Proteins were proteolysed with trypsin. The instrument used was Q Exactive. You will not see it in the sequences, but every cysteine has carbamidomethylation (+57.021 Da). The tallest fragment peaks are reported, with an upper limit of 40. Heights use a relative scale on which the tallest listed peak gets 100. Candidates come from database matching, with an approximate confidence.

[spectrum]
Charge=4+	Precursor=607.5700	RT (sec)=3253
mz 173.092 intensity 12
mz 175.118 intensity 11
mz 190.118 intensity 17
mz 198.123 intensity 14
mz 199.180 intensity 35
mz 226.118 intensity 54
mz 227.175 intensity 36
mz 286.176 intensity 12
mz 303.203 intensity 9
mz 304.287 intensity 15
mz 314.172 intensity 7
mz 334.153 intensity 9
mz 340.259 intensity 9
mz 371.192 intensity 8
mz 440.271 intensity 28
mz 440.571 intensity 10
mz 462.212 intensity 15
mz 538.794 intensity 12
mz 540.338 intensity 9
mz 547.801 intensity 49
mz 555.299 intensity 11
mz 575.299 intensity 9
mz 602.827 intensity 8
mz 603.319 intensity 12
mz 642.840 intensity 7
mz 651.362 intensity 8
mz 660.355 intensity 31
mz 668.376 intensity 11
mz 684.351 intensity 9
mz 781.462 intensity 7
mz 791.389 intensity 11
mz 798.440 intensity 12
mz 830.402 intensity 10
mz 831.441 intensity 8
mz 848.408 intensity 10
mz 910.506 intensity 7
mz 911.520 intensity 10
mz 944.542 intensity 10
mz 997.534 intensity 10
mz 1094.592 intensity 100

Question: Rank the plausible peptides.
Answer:
1) FWQLWSFIPQPSELLDHKR - firm

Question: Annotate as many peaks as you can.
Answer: {"y1": 175.118, "y3": 440.271, "y4": 555.299, "y5": 668.376, "y6": 781.462, "y7": 910.506, "y8": 997.534, "y9": 1094.592, "y9(2+)": 547.801, "y11(2+)": 660.355, "y11(3+)": 440.571, "b2": 334.153, "b3": 462.212, "b4": 575.299, "b6": 848.408, "y5-17": 651.362, "y9-18(2+)": 538.794, "y10-18(2+)": 602.827, "b6-18": 830.402, "parent-17(4+)": 603.319, "int PQ-28": 198.123, "int LL-28": 199.180, "int PQ": 226.118, "int LL": 227.175}

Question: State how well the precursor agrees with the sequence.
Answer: We calculate m/z 607.5707, so the error is -1.1 ppm.

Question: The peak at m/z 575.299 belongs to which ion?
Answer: m/z 575.299: b4, the first 4 residues (FWQL), charge 1+.